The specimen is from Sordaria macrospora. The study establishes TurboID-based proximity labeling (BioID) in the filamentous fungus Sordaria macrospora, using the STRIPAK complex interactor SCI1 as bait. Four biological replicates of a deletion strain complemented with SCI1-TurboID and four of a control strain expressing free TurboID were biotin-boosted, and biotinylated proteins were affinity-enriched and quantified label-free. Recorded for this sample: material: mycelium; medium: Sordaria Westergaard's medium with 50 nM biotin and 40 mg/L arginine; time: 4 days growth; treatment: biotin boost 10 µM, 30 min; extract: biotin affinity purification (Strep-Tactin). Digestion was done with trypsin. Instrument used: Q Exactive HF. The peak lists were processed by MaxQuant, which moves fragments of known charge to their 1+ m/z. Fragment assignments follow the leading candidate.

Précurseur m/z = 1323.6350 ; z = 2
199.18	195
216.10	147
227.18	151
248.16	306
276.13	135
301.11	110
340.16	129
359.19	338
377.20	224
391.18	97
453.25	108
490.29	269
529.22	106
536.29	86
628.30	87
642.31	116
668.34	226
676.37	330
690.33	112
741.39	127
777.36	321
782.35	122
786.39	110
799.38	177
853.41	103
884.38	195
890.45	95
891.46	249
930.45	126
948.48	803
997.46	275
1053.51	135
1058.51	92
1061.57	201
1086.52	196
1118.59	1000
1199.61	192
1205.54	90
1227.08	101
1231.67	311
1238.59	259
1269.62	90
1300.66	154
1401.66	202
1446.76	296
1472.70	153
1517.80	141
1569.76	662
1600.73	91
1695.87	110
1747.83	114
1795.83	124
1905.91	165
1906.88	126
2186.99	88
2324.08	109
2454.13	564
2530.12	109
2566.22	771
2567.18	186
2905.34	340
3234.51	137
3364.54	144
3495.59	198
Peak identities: [(391.18, "y3 +DEK"), (690.33, "y6 +GEI"), (777.36, "y7 +S"), (890.45, "y8 +I"), (1053.51, "y9 +Y"), (1238.59, "y11 +GQ"), (1401.66, "y12 +Y"), (1472.70, "y13 +A"), (1600.73, "y14 +Q"), (1747.83, "y15 +F"), (1905.91, "y17 +SA"), (301.11, "b3 +GEN"), (529.22, "b5 +ID"), (642.31, "b6 +I"), (741.39, "b7 +V")]
Best candidate: GENIDIVSAFQAYGQYISGEIDEK
Estimated confidence: very strong, 99%
Bond coverage: 14 of 23; Source protein: dihydroxy-acid dehydratase (SMACR_02748, A0A8S9A2C2); Protein positions: 193-216